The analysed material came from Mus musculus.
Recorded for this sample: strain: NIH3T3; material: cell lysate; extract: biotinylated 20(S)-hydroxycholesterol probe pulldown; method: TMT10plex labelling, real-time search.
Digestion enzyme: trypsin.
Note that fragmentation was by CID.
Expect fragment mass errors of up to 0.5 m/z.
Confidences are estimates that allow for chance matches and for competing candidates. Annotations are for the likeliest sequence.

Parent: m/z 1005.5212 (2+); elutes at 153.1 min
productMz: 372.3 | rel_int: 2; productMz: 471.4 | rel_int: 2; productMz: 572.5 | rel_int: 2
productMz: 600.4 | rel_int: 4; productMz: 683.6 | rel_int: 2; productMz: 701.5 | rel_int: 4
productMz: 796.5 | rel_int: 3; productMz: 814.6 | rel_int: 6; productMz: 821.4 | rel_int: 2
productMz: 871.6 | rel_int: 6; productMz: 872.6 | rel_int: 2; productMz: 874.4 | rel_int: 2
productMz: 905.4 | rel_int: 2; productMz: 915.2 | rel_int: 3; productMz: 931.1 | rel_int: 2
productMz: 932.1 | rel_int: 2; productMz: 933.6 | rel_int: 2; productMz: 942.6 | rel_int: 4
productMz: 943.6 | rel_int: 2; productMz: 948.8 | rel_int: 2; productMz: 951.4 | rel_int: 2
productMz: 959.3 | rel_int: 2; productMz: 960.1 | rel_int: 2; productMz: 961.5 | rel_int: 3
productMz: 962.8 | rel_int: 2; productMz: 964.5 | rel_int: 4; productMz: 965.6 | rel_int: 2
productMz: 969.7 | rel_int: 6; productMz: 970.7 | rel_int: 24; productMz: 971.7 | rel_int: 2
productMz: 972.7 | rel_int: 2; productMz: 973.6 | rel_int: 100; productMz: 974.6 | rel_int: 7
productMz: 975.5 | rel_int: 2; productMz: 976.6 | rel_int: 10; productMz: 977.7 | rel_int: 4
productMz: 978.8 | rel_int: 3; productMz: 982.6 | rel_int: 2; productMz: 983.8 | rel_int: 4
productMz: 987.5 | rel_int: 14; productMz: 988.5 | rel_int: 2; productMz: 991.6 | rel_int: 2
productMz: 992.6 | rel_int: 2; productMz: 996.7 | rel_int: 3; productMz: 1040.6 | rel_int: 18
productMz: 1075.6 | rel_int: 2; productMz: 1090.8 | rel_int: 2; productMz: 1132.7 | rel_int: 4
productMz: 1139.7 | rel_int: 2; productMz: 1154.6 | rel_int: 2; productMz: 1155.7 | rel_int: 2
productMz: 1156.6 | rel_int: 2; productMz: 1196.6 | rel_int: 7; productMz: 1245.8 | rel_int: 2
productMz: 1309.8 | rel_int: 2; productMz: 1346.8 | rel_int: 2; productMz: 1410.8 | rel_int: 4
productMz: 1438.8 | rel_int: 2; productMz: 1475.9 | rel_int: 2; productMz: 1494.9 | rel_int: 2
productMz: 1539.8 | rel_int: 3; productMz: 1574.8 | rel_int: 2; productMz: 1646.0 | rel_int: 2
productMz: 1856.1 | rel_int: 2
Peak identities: 372.3 is b2, 471.4 is b3, 600.4 is b4, 701.5 is b5, 796.5 is b6-H2O, 814.6 is b6, 871.6 is b7, 872.6 is b7+i, 942.6 is a8, 970.7 is b8, 971.7 is b8+i, 996.7 is parent-H2O^2, 1040.6 is y9, 1196.6 is y11, 1309.8 is y12, 1346.8 is a11, 1410.8 is y13, 1539.8 is y14
First choice: (tmt)-AAVETLGVPC(cam)FLGGM(ox)SR
Certainty: secure, 99%
Modifications: a TMT 6/10/11-plex tag on the N-terminus, carbamidomethylation on C10 and oxidation on M15
Formula: C84[13C]4H145N22[15N]O26S2
Share of listed intensity explained: 30%
Bond coverage: 7 of 16
Taxon: Mus musculus
Neutral mass: 2009.028 Da
Order not fixed by the main ion series: A1-A2, P9-R17